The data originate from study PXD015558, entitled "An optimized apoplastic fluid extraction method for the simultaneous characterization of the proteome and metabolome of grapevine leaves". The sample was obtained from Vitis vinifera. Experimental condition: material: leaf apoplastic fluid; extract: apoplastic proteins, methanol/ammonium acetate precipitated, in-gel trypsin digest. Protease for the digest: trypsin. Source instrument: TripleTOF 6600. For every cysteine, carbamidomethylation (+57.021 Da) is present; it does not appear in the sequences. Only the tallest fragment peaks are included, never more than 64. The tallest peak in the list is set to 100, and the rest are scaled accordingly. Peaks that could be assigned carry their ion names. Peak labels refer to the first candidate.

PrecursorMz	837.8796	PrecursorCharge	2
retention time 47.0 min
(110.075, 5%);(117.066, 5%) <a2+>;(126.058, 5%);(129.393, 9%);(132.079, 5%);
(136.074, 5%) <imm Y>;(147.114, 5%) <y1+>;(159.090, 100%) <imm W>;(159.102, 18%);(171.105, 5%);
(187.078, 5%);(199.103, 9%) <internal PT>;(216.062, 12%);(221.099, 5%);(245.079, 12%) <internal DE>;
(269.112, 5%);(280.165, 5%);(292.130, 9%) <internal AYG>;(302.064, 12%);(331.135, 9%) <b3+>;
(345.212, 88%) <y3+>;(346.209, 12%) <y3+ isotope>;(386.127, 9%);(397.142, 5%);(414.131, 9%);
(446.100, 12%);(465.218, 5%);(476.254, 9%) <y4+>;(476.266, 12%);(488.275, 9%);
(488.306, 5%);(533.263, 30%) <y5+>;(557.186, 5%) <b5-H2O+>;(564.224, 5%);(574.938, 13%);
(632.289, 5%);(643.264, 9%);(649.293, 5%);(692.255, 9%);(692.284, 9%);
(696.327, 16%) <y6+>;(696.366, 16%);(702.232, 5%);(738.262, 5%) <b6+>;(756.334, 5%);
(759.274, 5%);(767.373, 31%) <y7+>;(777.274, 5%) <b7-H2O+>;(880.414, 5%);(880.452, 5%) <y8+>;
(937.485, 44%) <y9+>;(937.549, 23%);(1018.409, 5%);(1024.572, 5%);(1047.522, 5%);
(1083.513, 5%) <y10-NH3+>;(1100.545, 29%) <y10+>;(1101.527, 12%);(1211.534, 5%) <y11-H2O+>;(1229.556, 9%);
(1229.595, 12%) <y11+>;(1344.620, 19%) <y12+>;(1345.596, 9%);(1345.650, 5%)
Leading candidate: SGWDEYGIAYGMPTK (prob. 99%)
Modifications: none; Precursor mass error: +3.0 ppm; Explained intensity: 60%; Bonds covered: 11 of 14